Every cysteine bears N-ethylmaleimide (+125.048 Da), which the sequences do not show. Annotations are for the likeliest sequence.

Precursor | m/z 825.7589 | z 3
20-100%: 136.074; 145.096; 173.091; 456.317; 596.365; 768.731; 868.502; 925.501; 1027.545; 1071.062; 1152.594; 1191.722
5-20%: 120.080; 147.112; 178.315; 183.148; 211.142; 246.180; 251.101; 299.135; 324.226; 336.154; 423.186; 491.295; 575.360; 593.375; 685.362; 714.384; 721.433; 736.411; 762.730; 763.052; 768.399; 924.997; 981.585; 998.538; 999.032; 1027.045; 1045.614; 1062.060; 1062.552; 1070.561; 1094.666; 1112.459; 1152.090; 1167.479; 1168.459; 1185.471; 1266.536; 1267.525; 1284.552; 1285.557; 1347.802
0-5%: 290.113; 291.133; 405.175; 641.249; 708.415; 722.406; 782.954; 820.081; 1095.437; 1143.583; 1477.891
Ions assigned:
y_10 1191.722
imm Y 136.074
y_10²⁺ 596.365
y_17²⁺ 13C 925.501
y_7 868.502
b_2 173.091
y_4 456.317
a_2 145.096
y_20²⁺ 1070.561
y_17²⁺ 924.997
y_8 981.585
y_19²⁺ 1027.045
y_5 593.375
internal-PLLFQH 736.411
internal-YS 251.101
y_12 1347.802
internal-PL 211.142
internal-PL-CO 183.148
b_3 336.154
b_12 1185.471
y_20-NH3²⁺ 13C 1062.552
y_6 721.433
y_18²⁺ 998.538
b_4 423.186
b_13 13C 1285.557
internal-PLL 324.226
b_13-NH3 1267.525
y_8²⁺ 491.295
b_13 1284.552
y_21²⁺ 1152.090
y_2 246.180
y_1 147.112
y_9 1094.666
imm F 120.080
y_21³⁺ 768.399
b_12-NH3 1168.459
y_20-NH3²⁺ 1062.060
b_13-H2O 1266.536
b_12-H2O 1167.479
y_21-NH3²⁺ 1143.583
precursor-NH3³⁺ 820.081
b_4-H2O 405.175
Putative peptide: TAYSGFGNNSEGVPLLFQHPIVK (confidence 99%)
Modified residues: none | Matched intensity: 69% | Cleavages seen: 16 of 22 | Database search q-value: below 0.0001 | From protein: Xylose reductase (FGENESH: predicted gene_11.74, A0A0K3CLY8) | Position in protein: 211-233 | Species: Rhodotorula toruloides | Neutral mass: 2474.255 Da | Stretches of unproven order: T1-A2, G7-E11, P20-I21

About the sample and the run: The study's record names Yarrowia lipolytica and Rhodotorula toruloides. Sample details: strain: IFO0880; material: cells; method: label-free data-dependent acquisition, Orbitrap Fusion Lumos. The sample was digested using trypsin. Fragment ions were generated by HCD.